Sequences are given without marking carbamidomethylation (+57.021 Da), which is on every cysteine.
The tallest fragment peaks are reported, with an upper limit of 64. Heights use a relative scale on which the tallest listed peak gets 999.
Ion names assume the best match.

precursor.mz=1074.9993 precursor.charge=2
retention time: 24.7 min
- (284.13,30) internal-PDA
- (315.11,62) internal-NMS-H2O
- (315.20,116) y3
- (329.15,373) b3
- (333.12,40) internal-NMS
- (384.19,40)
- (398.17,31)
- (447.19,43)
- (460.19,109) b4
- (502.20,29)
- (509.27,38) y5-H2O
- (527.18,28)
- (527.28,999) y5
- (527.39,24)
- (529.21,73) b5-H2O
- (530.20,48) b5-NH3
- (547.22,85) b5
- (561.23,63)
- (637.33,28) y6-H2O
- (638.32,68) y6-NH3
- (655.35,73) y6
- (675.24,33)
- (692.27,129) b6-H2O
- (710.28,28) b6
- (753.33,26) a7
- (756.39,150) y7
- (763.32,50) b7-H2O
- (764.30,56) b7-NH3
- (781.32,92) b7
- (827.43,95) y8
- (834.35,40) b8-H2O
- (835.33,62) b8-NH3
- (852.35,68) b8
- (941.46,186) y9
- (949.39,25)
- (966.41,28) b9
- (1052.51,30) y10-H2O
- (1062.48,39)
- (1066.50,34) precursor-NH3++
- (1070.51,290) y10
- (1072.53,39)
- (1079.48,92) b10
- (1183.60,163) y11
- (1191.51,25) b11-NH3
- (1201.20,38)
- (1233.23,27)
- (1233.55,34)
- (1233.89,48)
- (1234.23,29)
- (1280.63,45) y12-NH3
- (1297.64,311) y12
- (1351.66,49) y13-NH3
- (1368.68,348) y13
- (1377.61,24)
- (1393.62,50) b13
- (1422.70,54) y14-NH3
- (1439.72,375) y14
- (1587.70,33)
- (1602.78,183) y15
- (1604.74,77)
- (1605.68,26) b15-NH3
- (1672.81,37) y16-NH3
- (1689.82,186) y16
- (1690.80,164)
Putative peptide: DVNMSYAANLENATQPDAPK
Conf.: very strong
Runners-up: n/a
Mods: none | Molecular formula: C90H141N25O34S | Theoretical neutral mass: 2147.9793 Da | Matched intensity: 86% | Bond coverage: 14 of 19 | Protein's organism: Myxococcus xanthus | Measured neutral mass: 2147.984 Da | Specificity: one end was not made by the enzyme | Stretches of unproven order: D1-N3, P16-D17, A18-K20

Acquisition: Organism of origin: Myxococcus xanthus DK 1622. The sample: strain: DK1622 background; material: cells. The digestion used trypsin. MS2 spectra: HCD, acquired on Orbitrap Exploris 480.